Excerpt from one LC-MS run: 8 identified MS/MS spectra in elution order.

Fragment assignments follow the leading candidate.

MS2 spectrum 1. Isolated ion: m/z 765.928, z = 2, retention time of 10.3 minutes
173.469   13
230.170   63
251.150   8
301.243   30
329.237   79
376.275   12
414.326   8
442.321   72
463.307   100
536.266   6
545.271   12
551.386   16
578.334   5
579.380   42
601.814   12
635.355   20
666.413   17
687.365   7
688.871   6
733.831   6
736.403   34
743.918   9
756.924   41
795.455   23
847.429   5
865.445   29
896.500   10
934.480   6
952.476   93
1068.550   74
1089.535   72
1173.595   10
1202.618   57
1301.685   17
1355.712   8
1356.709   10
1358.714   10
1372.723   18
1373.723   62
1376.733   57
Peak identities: 376.28 y1, 463.31 y2, 578.33 y3, 635.36 y4, 736.40 y5, 865.45 y6, 952.48 y7, 1089.54 y8, 545.27 y8^2, 1202.62 y9, 601.81 y9^2, 329.24 b1, 442.32 b2, 579.38 b3, 666.41 b4, 795.46 b5, 896.50 b6, 1068.55 b8, 847.43 y6-H2O, 536.27 y8-H2O^2, 301.24 a1, 414.33 a2, 551.39 a3, 756.92 precursor-H2O^2, 251.15 int LH, 230.17 intact tag
Match: [TMT6plex]-VLHSETGDSK[TMT6plex]
Estimated probability: 0.99
PTMs: a TMT 6/10/11-plex tag on the N-terminus and a TMT 6/10/11-plex tag on K10
Calculated monoisotopic mass: 1529.8455 Da
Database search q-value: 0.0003
Protein: 3-hydroxybutyryl-CoA dehydrogenase-like protein (CTHT_0029120, G0S824)

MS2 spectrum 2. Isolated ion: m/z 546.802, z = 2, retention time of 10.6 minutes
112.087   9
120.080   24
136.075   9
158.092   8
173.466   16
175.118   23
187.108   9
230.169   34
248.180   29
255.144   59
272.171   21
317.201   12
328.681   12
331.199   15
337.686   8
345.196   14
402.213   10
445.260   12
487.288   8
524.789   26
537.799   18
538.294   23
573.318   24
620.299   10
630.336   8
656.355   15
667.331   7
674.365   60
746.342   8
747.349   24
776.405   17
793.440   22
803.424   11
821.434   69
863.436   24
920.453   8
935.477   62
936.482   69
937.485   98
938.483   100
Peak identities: 175.12 y1, 272.17 y2, 776.41 y6, 317.20 b1, 445.26 b2, 573.32 b3, 674.37 b4, 821.43 b5, 158.09 y1-NH3, 255.14 y2-NH3, 402.21 y3-NH3, 630.34 y5-H2O, 656.36 b4-H2O, 803.42 b5-H2O, 793.44 a5, 537.80 precursor-H2O^2, 538.29 precursor-NH3^2, 112.09 imm(R-NH3), 120.08 imm(F), 230.17 intact tag
Match: [TMT6plex]-SQQTFPR
Estimated probability: 0.99
PTMs: a TMT 6/10/11-plex tag on the N-terminus
Calculated monoisotopic mass: 1091.5926 Da
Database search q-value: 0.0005
Protein: Fatty acid synthase subunit beta (CTHT_0037750, G0S867)

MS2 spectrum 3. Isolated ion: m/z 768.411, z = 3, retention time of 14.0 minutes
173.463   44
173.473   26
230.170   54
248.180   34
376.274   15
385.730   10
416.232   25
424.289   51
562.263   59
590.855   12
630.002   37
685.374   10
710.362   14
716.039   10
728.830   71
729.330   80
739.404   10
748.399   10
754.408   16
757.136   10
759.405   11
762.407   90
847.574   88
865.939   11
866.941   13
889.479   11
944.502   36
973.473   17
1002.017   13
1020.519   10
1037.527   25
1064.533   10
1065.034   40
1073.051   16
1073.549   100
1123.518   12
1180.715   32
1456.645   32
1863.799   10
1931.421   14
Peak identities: 376.27 y1, 847.57 y4, 424.29 y4^2, 1180.72 y7, 590.86 y7^2, 944.50 y13^2, 630.00 y13^3, 1002.02 y14^2, 416.23 b2, 1123.52 b8, 562.26 b8^2, 1456.65 b11, 728.83 b11^2, 762.41 precursor-H2O^3, 230.17 intact tag, 729.33 b11^2 iso1
Match: [TMT6plex]-ADGSYREDFADGGK[TMT6plex]K[TMT6plex]
Estimated probability: 0.90
PTMs: a TMT 6/10/11-plex tag on the N-terminus, a TMT 6/10/11-plex tag on K14 and a TMT 6/10/11-plex tag on K15
Calculated monoisotopic mass: 2302.2162 Da
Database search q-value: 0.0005
Protein: PWWP domain-containing protein (CTHT_0009460, G0S0B8)

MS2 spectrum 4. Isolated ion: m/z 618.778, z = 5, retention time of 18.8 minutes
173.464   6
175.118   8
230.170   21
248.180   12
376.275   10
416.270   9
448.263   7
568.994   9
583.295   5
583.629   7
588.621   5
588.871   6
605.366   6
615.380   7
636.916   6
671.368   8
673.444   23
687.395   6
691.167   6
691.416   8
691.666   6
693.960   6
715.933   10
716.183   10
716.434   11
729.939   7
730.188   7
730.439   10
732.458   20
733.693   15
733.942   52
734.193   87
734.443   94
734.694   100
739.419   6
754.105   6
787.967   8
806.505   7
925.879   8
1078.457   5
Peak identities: 376.28 y1, 673.44 y4, 636.92 y7^2, 806.51 y10^2, 732.46 y13^3, 416.27 b2, 739.42 b5, 448.26 b6^2, 568.99 b11^3, 687.40 b14^3, 615.38 precursor-NH3^5, 230.17 intact tag
Match: [TMT6plex]-VSPPERPEK[TMT6plex]PEILEK[TMT6plex]PSIK[TMT6plex]
Estimated probability: 0.99
PTMs: a TMT 6/10/11-plex tag on the N-terminus, a TMT 6/10/11-plex tag on K9, a TMT 6/10/11-plex tag on K15 and a TMT 6/10/11-plex tag on K19
Calculated monoisotopic mass: 3088.8671 Da
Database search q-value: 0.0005
Protein: aldehyde dehydrogenase (NAD(+)) (CTHT_0012800, G0S195)

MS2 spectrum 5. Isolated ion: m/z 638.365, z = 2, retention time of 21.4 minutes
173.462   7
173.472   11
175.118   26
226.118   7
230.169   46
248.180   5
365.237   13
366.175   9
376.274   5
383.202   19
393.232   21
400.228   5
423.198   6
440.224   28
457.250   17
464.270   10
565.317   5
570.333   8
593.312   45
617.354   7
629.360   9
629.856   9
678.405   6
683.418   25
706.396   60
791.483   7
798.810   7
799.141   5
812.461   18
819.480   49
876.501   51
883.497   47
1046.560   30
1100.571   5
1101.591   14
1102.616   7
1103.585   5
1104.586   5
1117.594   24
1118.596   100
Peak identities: 175.12 y1, 400.23 y3, 457.25 y4, 570.33 y5, 683.42 y6, 812.46 y7, 883.50 y8, 393.23 b1, 464.27 b2, 593.31 b3, 706.40 b4, 819.48 b5, 876.50 b6, 383.20 y3-NH3, 440.22 y4-NH3, 365.24 a1, 565.32 a3, 678.41 a4, 791.48 a5, 629.36 precursor-H2O^2, 629.86 precursor-NH3^2, 226.12 int PQ, 230.17 intact tag
Match: [TMT6plex]-YAELLGPQR
Estimated probability: 0.99
PTMs: a TMT 6/10/11-plex tag on the N-terminus
Calculated monoisotopic mass: 1274.7186 Da
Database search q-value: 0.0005
Protein: Clathrin heavy chain (CTHT_0072960, G0SHQ1)

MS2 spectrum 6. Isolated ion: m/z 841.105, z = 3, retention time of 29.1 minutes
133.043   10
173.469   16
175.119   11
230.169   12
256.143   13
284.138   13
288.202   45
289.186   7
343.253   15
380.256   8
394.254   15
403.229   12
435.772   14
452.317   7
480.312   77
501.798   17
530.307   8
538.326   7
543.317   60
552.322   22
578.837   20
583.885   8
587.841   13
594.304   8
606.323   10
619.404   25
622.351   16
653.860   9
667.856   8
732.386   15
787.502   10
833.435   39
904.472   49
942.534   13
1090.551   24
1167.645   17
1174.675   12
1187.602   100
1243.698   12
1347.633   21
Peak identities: 175.12 y1, 288.20 y2, 403.23 y3, 732.39 y6, 833.44 y7, 904.47 y8, 1090.55 y9, 1187.60 y10, 594.30 y10^2, 1347.63 y11, 343.25 b1, 480.31 b2, 289.19 b3^2, 787.50 b5, 394.25 b5^2, 501.80 b7^2, 552.32 b8^2, 1174.68 b9, 587.84 b9^2, 667.86 b10^2, 435.77 b6-H2O^2, 543.32 b8-H2O^2, 578.84 b9-H2O^2, 452.32 a2, 256.14 int PW-CO, 284.14 int PW, 133.04 imm(C(cam)), 230.17 intact tag
Match: [TMT6plex]-IHPPLTNTAC[Carbamidomethyl]PWATTLDDLR
Estimated probability: 0.99
PTMs: a TMT 6/10/11-plex tag on the N-terminus and carbamidomethylation on C10
Calculated monoisotopic mass: 2520.2998 Da
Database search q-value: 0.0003
Protein: Dihydroorotate dehydrogenase (fumarate) (CTHT_0063240, G0SEC3)

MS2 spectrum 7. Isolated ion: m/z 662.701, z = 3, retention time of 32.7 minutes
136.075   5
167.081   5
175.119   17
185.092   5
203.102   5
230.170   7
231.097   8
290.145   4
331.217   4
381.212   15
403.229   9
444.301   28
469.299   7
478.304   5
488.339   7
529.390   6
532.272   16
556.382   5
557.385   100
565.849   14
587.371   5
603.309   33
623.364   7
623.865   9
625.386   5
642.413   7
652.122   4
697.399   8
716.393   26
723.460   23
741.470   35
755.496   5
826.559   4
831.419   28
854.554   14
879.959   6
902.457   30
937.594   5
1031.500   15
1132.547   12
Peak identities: 175.12 y1, 290.15 y2, 403.23 y3, 532.27 y4, 603.31 y5, 716.39 y6, 831.42 y7, 902.46 y8, 1031.50 y9, 1132.55 y10, 331.22 b1, 444.30 b2, 557.39 b3, 741.47 b5, 854.55 b6, 723.46 b5-H2O, 937.59 b7-H2O, 529.39 a3, 826.56 a6, 167.08 int PS-H2O, 185.09 int PS, 203.10 int TE-CO, 231.10 int TE, 230.17 intact tag
Match: [TMT6plex]-TLIPSLTEADLAELDR
Estimated probability: 0.99
PTMs: a TMT 6/10/11-plex tag on the N-terminus
Calculated monoisotopic mass: 1985.0884 Da
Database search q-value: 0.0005
Protein: Carboxylic ester hydrolase (CTHT_0002330, G0RZB1)

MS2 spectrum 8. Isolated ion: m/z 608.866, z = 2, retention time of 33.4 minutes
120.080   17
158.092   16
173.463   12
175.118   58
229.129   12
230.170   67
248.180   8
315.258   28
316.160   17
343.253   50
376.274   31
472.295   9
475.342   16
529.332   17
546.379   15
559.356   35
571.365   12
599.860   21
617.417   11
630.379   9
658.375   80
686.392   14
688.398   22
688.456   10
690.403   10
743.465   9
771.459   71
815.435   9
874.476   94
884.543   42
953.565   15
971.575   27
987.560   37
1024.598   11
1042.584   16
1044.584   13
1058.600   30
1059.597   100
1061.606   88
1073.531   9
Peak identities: 175.12 y1, 559.36 y5, 688.40 y6, 874.48 y7, 343.25 b1, 529.33 b2, 658.38 b3, 771.46 b4, 884.54 b5, 971.58 b6, 158.09 y1-NH3, 229.13 y2-NH3, 316.16 y3-NH3, 953.57 b6-H2O, 1024.60 b7-H2O, 315.26 a1, 630.38 a3, 743.47 a4, 599.86 precursor-H2O^2, 230.17 intact tag
Match: [TMT6plex]-LWEILSAR
Estimated probability: 0.99
PTMs: a TMT 6/10/11-plex tag on the N-terminus
Calculated monoisotopic mass: 1215.7178 Da
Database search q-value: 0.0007
Protein: Uncharacterized protein (CTHT_0060470, G0SF17)
Likely also present: [TMT6plex]-ELVDEGSNIESQVLAAAVK[TMT6plex], 4+, precursor 608.34. Ions: 376.27 y1, 472.30 b2, 475.34 y2, 546.38 y3, 571.37 b3, 617.42 y4, 686.39 b4, 688.46 y5, 815.44 b5, 1073.53 b8

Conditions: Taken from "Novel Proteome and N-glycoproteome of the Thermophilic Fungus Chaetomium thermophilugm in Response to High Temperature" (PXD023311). The analysed material came from Thermochaetoides thermophila. Proteolysis was carried out with trypsin. Setup: Q Exactive Plus, HCD.